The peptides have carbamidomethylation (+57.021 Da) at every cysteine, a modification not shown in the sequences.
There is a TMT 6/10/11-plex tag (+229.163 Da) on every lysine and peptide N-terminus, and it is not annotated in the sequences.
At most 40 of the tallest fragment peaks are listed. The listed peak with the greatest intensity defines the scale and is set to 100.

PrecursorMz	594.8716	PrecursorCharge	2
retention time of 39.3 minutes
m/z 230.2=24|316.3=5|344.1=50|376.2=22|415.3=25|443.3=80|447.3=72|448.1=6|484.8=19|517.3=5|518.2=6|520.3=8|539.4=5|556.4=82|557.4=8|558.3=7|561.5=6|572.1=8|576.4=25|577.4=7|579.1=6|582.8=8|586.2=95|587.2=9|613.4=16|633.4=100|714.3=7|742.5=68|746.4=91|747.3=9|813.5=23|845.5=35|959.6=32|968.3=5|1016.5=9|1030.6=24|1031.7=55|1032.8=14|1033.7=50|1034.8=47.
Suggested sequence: NVLGEAK, probability 99%
Formula: C47[13C]8H95N11[15N]2O15
Error: +0.6 ppm
Bonds covered: 6 of 6
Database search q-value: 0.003
Protein match: Immunoglobulin G-binding protein A (spa, P38507)
Location: 138-144
Protein's organism: Staphylococcus aureus
Observed mass: 1187.729 Da
Termini: one end was not made by the enzyme
Residues whose order the peaks leave open: none
What each peak is:
a1 316.3
b1 344.1
y1 376.2
a2 415.3
b2 443.3
y2 447.3
y2 iso1 448.1
b3-NH3 539.4
b3 556.4
b3 iso1 557.4
y3 576.4
y3 iso1 577.4
precursor-H2O 2+ 586.2
b4 613.4
y4 633.4
b5 742.5
y5 746.4
y5 iso1 747.3
b6 813.5
y6 845.5

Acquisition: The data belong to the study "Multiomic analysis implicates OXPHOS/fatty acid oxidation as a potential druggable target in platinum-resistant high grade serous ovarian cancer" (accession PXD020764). Biological source: Homo sapiens. Experimental condition: material: cells; health: high grade serous ovarian cancer; extract: acetyl-lysine peptide enrichment (acetylome); multiplexed conditions: cell line pairs (platinum-sensitive and resistant), carboplatin 8 h, 24 h or vehicle, plus bridge channel. The proteins had been digested by trypsin. Precursors were fragmented using CID; instrument: Orbitrap Fusion. Expect fragment mass errors of up to 0.5 m/z.